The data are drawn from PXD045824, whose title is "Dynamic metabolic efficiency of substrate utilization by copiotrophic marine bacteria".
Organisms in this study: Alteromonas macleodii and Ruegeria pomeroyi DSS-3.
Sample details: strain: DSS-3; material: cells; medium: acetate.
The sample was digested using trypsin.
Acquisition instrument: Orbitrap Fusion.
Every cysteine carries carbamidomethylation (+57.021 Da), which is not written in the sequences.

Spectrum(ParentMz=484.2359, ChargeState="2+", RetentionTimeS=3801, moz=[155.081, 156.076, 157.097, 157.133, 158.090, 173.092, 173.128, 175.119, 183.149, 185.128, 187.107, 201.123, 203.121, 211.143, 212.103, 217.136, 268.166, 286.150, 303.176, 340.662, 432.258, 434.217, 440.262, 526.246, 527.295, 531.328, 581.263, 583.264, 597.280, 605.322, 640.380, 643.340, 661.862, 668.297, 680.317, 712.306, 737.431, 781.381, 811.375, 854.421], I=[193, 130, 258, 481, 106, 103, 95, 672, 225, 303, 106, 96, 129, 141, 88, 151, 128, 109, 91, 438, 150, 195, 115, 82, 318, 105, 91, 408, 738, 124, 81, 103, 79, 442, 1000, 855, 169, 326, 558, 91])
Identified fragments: 175.119 -> y1; 303.176 -> y2; 434.217 -> y3; 597.280 -> y4; 712.306 -> y5; 811.375 -> y6; 157.097 -> b2; 158.090 -> y1-NH3; 286.150 -> y2-NH3
Top hit: GVVDYMQR
Match probability: 99%
Other candidates: none in contention
Mods: none
Molecular formula: C41H66N12O13S
Calculated monoisotopic mass: 966.4593 Da
Matched intensity: 36%
Bond coverage: 6 of 7
Protein match: histidine kinase (SPO0541, Q5LW02)
Position in protein: 187-194
Species: Ruegeria pomeroyi
Precursor neutral mass: 966.457 Da
Residues whose order the peaks leave open: G1-V2